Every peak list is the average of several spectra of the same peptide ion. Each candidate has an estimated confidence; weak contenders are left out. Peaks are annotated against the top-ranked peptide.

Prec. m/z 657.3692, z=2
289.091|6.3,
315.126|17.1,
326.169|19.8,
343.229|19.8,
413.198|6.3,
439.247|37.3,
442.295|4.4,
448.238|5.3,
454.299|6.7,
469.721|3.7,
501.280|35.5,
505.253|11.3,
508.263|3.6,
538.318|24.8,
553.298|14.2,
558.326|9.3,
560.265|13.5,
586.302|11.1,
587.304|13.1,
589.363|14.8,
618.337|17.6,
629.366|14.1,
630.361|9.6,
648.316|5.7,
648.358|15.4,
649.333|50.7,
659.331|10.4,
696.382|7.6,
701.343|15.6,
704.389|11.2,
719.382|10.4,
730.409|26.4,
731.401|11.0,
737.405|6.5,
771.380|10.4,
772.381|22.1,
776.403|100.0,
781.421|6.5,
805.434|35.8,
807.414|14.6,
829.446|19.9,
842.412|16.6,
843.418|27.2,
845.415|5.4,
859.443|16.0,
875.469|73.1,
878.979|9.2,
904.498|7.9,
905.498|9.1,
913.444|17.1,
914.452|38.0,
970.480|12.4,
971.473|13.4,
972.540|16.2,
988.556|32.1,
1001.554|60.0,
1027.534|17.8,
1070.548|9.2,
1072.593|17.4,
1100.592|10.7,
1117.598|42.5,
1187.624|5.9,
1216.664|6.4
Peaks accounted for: {"448.238": "y(4)", "505.253": "y(5)", "618.337": "y(6)", "719.382": "y(7)", "776.403": "y(8)", "875.469": "y(9)", "988.556": "y(10)", "1117.598": "y(11)", "1216.664": "y(12)", "326.169": "b(3)", "439.247": "b(4)", "538.318": "b(5)", "696.382": "b(7)", "648.358": "parent-H2O 2+"}
Plausible peptides:
1. PVELVGTLGSVDK: near certain
Chemical formula: C58H100N14O20
Bonds covered: 9 of 12
Order not shown by the fragments: S10-K13

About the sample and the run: Sample organism: Zea mays. These are CID spectra.